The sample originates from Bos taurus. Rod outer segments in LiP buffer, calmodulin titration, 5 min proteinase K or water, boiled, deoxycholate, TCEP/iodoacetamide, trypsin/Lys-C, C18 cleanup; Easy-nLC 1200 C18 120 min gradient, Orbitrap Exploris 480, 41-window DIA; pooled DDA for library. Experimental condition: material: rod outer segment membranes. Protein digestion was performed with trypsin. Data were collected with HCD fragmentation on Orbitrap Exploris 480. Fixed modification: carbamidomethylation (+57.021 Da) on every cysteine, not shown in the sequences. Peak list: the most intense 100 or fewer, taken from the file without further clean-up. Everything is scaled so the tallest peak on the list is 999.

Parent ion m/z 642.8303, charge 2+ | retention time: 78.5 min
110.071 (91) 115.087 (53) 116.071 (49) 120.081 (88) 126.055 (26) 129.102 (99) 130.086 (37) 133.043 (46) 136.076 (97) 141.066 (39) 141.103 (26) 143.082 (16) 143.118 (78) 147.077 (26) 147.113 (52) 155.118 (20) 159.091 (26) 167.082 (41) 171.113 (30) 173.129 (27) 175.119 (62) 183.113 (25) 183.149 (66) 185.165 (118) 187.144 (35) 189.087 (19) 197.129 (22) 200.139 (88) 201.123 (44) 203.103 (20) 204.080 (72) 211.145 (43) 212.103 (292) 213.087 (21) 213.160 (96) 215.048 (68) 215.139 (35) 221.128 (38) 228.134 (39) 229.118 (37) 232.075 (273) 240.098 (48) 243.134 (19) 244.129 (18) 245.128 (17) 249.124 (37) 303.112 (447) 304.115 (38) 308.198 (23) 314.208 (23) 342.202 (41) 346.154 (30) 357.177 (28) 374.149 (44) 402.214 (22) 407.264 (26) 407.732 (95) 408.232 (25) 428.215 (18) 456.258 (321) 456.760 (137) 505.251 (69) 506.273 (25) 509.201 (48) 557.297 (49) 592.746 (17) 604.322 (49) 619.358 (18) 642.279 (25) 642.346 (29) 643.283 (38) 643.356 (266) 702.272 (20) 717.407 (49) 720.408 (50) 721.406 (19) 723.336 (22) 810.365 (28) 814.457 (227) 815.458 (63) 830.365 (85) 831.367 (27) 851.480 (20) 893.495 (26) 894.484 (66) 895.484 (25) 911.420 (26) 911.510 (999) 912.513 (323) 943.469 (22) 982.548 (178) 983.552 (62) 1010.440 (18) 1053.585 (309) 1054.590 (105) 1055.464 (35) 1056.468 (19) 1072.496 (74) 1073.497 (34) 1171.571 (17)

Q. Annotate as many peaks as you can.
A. 175.12 = y1, 505.25 = y4, 604.32 = y5, 717.41 = y6, 814.46 = y7, 407.73 = y7^2+, 911.51 = y8, 456.26 = y8^2+, 982.55 = y9, 1053.59 = y10, 232.08 = b2, 303.11 = b3, 374.15 = b4, 245.13 = y2-NH3, 893.50 = y8-H2O, 894.48 = y8-NH3, 204.08 = a2, 346.15 = a4, 115.09 = internal AA-CO, 143.08 = internal AA, 183.15 = internal PL-CO, 185.17 = internal LV-CO, 211.15 = internal PL, 213.16 = internal LV, 308.20 = internal PPL, 407.26 = internal PPLV, 133.04 = C(cam) immonium, 159.09 = W immonium, 304.12 = b3 isotope, 408.23 = y7^2+ isotope, 456.76 = y8^2+ isotope, 815.46 = y7 isotope, 895.48 = y8-NH3 isotope, 912.51 = y8 isotope, 983.55 = y9 isotope, 1054.59 = y10 isotope

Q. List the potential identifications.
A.
1) ACAAPPLVGWSR: 99%

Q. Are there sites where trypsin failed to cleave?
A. None.

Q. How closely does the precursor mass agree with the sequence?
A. The m/z calculates to 642.8295, so the error is +1.2 ppm.